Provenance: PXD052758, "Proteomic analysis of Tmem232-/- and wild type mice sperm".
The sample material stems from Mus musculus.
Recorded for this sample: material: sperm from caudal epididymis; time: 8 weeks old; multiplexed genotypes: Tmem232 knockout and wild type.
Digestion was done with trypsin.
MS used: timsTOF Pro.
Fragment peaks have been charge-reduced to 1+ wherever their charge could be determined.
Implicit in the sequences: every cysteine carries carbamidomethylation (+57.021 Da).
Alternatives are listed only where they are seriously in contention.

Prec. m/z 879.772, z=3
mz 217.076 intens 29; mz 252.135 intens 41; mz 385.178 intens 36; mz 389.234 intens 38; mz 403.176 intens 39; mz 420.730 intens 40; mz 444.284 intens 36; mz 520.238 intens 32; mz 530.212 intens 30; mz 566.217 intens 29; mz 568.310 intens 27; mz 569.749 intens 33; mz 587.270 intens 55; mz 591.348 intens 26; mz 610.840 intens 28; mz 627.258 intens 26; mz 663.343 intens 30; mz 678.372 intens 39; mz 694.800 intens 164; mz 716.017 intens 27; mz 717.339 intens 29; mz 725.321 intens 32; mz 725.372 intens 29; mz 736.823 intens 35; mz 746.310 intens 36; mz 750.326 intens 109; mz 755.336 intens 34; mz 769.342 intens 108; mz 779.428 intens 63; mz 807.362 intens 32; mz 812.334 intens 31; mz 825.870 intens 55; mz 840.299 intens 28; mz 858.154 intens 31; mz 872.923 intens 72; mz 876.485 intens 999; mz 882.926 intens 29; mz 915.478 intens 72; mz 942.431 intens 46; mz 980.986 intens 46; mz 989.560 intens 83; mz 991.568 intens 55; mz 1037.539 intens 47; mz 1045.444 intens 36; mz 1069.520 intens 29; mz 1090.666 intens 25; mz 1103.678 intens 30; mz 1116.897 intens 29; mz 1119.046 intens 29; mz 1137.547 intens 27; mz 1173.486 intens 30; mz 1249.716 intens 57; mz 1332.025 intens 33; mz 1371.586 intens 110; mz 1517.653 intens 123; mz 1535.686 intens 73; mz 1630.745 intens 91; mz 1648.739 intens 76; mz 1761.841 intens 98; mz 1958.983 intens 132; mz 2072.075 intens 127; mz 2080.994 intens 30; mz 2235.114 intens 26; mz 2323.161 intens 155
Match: ESVSYLESQQNTFLIPTSFSPLK + a sodium ion in place of a proton (+21.982 Da) (site open)
Posterior probability: 90%
Other possibilities: none found
Measured neutral mass: 2636.294 Da
Peak labels:
mz 217.076 intens 29 <?>; mz 252.135 intens 41 <?>; mz 385.178 intens 36 <b4-H2O>; mz 389.234 intens 38 <?>; mz 403.176 intens 39 <b4>; mz 420.730 intens 40 <?>; mz 444.284 intens 36 <y4>; mz 520.238 intens 32 <int PTSFS>; mz 530.212 intens 30 <?>; mz 566.217 intens 29 <?>; mz 568.310 intens 27 <?>; mz 569.749 intens 33 <?>; mz 587.270 intens 55 <?>; mz 591.348 intens 26 <y5>; mz 610.840 intens 28 <?>; mz 627.258 intens 26 <?>; mz 663.343 intens 30 <?>; mz 678.372 intens 39 <y6>; mz 694.800 intens 164 <?>; mz 716.017 intens 27 <?>; mz 717.339 intens 29 <?>; mz 725.321 intens 32 <?>; mz 725.372 intens 29 <?>; mz 736.823 intens 35 <?>; mz 746.310 intens 36 <?>; mz 750.326 intens 109 <?>; mz 755.336 intens 34 <?>; mz 769.342 intens 108 <?>; mz 779.428 intens 63 <y7>; mz 807.362 intens 32 <?>; mz 812.334 intens 31 <b7-H2O>; mz 825.870 intens 55 <?>; mz 840.299 intens 28 <?>; mz 858.154 intens 31 <?>; mz 872.923 intens 72 <?>; mz 876.485 intens 999 <y8>; mz 882.926 intens 29 <?>; mz 915.478 intens 72 <?>; mz 942.431 intens 46 <?>; mz 980.986 intens 46 <?>; mz 989.560 intens 83 <y9>; mz 991.568 intens 55 <?>; mz 1037.539 intens 47 <?>; mz 1045.444 intens 36 <b9>; mz 1069.520 intens 29 <?>; mz 1090.666 intens 25 <?>; mz 1103.678 intens 30 <?>; mz 1116.897 intens 29 <?>; mz 1119.046 intens 29 <?>; mz 1137.547 intens 27 <?>; mz 1173.486 intens 30 <b10>; mz 1249.716 intens 57 <y11>; mz 1332.025 intens 33 <?>; mz 1371.586 intens 110 <b12-NH3>; mz 1517.653 intens 123 <b13-H2O>; mz 1535.686 intens 73 <b13>; mz 1630.745 intens 91 <b14-H2O>; mz 1648.739 intens 76 <b14>; mz 1761.841 intens 98 <b15>; mz 1958.983 intens 132 <y17>; mz 2072.075 intens 127 <y18>; mz 2080.994 intens 30 <?>; mz 2235.114 intens 26 <y19>; mz 2323.161 intens 155 <?>